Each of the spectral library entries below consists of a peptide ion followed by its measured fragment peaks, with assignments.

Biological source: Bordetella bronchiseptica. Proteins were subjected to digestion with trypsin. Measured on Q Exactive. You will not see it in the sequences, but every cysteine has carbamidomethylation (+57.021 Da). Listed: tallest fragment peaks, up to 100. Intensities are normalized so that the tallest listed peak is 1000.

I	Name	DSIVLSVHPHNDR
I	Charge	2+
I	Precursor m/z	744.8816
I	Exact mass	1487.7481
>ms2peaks
102.055 103
104.542 143
104.549 67
110.072 622 = immonium H
112.087 101 = immonium R-NH3
115.087 74
116.070 92
120.081 219
127.122 56
129.066 79
129.102 285
130.086 96
131.118 120
136.075 109
138.612 49
139.237 45
147.112 171
157.109 48 = y1-H2O
157.133 97
158.092 152 = y1-NH3
173.092 59
173.127 77
175.119 1000 = y1
178.132 63
185.127 188
185.164 119
187.070 115
191.118 67
200.141 49
201.086 96
201.123 120
203.066 148 = b2
204.133 53
213.159 116
215.137 53
219.113 67
223.154 201
225.122 83
229.117 108
235.118 81
237.134 53
240.134 51
242.150 304
244.092 140
251.149 180
256.165 60
269.122 61
284.196 76
286.139 64
287.133 145
294.180 93
298.140 558 = b3-H2O
300.155 111
300.190 69 = internal SIV
313.188 105
316.150 479 = b3
319.159 51
323.132 158
329.144 66
331.232 84
332.206 66
340.158 55
343.142 139
350.218 57
358.170 199
369.175 53
371.135 326
371.184 93
415.172 87
415.216 185 = b4
418.175 70
424.181 57
442.172 115
444.279 90
448.205 72
452.171 81
484.237 115
486.217 207 = internal HPHN
541.233 56
547.266 59
610.335 53
621.272 97 = y5-NH3
638.299 721 = y5
648.319 119
681.374 54
682.349 70
694.176 50
761.396 70
775.359 346 = y6
858.423 69
874.418 102 = y7
961.464 389 = y8
962.447 188
1046.544 329
1047.530 114
1074.540 252 = y9
1075.529 170
1173.603 118 = y10
1239.645 139
1304.631 59
Estimated probability: 0.99